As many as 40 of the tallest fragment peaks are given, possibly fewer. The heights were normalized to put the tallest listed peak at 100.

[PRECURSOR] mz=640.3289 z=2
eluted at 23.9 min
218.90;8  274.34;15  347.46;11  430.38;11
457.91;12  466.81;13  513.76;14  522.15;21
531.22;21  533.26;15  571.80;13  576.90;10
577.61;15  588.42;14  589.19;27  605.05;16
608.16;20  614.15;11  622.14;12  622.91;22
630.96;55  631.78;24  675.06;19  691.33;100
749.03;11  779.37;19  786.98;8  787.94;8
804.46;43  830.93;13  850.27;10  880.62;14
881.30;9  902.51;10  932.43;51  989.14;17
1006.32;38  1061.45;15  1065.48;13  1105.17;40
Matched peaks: 274.34 y2; 430.38 y4; 691.33 y6; 804.46 y7; 932.43 y8; 466.81 y8^2+; 1061.45 y9; 531.22 y9^2+; 605.05 y10^2+; 218.90 b2; 589.19 b5; 850.27 b7; 1006.32 b9; 630.96 parent-H2O^2+
Candidate sequences:
1. AFEQLNM(+15.99)GVVR (confidence 99%)
Modifications: oxidation on M7 | Elemental formula: C55H90N16O17S | Monoisotopic mass: 1278.6391 Da | Precursor mass error: +3.3 ppm | Bonds covered: 7 of 10 | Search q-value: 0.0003 | From protein: DNA-directed RNA polymerase subunit beta (rpoB, B2UQY2) | Location: 248-258 | Taxon: Akkermansia muciniphila | Observed mass: 1278.643 Da | Residues the ladder does not order: N6-M7, G8-V9, V10-R11

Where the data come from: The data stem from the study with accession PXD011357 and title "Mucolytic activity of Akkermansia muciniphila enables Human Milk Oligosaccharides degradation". In terms of species, the sample is from Akkermansia muciniphila ATCC BAA-835. Experimental condition: strain: Muc T (ATCC BAA-835); material: cells; genotype: wild type; medium: basal medium with 0.5% purified mucin; time: 15 h. enzyme=trypsin. Run on LTQ Orbitrap, fragmented with CID. The fragment scans are low resolution (about ±0.5 m/z).